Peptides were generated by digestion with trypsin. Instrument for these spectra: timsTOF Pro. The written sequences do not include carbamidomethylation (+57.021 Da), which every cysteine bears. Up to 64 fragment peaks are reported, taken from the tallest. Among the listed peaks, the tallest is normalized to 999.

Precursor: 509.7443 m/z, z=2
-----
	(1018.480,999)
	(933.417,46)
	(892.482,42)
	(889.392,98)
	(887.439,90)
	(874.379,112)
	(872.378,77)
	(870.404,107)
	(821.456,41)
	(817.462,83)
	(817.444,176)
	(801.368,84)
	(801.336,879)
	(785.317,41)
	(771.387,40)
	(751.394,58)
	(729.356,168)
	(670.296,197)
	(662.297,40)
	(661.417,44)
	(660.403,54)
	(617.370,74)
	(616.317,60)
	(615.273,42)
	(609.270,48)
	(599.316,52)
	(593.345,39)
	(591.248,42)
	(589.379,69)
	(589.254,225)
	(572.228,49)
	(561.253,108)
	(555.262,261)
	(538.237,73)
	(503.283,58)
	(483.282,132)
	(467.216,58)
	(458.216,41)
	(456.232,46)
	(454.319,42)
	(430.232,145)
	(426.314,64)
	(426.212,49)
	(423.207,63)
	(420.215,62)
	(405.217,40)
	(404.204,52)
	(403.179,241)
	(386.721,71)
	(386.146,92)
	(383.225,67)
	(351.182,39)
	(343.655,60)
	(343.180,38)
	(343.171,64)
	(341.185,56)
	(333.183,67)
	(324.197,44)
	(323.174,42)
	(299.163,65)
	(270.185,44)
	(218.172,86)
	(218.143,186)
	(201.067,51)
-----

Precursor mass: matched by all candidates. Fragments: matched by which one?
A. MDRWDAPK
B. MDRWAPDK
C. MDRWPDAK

Answer: C
Totals of matched b and y ions: 6 for A, 6 for B and 9 for C.

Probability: 99%
Fragment matches: parent 1018.480, b6 801.336, b3 403.179, b4 589.254, y4 430.232, y7-NH3 870.404, b3-NH3 386.146, y7 887.439, b7 872.378, y3 333.183, b5++ 343.655, y5 616.317, b4-NH3 572.228, int DRW 458.216